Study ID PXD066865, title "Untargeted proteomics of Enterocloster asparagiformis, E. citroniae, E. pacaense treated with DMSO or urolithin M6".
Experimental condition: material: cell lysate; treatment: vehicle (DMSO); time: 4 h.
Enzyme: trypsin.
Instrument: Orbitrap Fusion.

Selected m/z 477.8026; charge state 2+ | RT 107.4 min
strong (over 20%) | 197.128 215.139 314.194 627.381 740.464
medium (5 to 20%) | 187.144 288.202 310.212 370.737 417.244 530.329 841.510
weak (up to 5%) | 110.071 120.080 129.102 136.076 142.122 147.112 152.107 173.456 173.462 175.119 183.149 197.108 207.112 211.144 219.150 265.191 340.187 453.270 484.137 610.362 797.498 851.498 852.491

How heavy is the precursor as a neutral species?
953.591 Da [(m/z − 1.00728) × 2].

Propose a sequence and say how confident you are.
ITLPIELR
Confidence: near certain

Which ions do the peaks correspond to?
y1 at 175.12, internal LP-CO at 183.15, a2 at 187.14, b2-H2O at 197.13, internal LP at 211.14, b2 at 215.14, y2 at 288.20, b3-H2O at 310.21, y5++ at 314.19, internal PIE at 340.19, y6++ at 370.74, y3 at 417.24, internal LPIE at 453.27, y4 at 530.33, y5 at 627.38, y6 at 740.46, y7 at 841.51

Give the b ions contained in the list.
b2.

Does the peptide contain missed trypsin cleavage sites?
No missed cleavages.

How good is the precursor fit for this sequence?
Since the calculated m/z is 477.8028, the error works out to -0.3 ppm.